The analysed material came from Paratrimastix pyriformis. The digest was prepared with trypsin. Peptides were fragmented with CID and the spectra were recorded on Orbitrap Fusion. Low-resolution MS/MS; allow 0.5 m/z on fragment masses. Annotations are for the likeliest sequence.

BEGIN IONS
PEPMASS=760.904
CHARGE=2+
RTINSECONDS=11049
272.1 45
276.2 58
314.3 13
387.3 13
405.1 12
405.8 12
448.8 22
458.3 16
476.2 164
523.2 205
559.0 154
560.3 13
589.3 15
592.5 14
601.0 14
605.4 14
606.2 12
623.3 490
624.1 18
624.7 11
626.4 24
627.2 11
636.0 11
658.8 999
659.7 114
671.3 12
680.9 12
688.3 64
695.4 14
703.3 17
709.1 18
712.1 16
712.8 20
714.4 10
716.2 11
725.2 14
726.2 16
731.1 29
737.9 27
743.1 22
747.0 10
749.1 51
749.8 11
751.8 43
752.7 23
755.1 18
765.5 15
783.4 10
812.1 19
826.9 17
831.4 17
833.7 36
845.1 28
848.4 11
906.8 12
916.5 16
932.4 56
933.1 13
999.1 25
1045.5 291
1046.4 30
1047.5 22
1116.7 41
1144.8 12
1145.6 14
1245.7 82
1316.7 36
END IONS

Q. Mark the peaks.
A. 276.2 y2 +AW, 688.3 b4, 932.4 b6 +PF, 1116.7 b8 +IA, 1245.7 b9 +E, 1316.7 b10 +A, 476.2 y4 or b2, 1045.5 y9 or b7, 751.8 prec-H2O++

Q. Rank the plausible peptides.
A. [TMT6plex]-FVPDPFIAEAW - almost certain, 99%

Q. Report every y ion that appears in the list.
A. y2.

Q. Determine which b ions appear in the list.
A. b4, b6, b8, b9 and b10.